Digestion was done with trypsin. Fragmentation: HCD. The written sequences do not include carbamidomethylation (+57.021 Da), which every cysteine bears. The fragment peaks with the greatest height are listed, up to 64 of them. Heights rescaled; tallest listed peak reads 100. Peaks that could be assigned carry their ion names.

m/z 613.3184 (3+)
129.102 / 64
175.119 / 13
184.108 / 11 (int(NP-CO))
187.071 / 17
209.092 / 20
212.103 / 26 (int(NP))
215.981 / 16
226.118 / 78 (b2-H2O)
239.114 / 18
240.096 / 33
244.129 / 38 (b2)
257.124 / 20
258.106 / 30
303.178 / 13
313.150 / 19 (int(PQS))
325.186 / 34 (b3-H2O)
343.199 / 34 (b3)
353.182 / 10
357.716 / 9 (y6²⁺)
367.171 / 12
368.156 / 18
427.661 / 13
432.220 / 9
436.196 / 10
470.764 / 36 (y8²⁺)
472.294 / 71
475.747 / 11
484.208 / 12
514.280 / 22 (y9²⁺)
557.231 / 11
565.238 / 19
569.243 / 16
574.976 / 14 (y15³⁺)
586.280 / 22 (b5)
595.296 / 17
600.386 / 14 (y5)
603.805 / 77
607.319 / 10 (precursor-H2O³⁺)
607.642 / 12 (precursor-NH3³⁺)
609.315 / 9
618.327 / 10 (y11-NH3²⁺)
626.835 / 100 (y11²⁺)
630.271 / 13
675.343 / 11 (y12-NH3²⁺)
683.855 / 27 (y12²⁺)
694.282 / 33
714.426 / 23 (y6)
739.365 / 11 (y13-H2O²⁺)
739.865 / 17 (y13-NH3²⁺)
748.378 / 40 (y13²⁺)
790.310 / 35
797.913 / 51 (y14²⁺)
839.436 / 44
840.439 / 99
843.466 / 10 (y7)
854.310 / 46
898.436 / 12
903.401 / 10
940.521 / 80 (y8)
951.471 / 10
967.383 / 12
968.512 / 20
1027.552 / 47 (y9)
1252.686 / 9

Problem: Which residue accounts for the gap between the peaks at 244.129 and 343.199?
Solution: The difference is 99.070, which corresponds to valine (V), residue mass 99.068.

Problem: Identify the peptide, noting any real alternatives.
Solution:
#1 DKVENPQSPENKPLRS | 0.99
Probable co-eluting peptide: EGALCEENM[+15.9949]R (2+, m/z 612.75): y1 175.119, b2 187.071, b3 258.106, y3 436.196, y4 565.238, y5 694.282, y6 854.310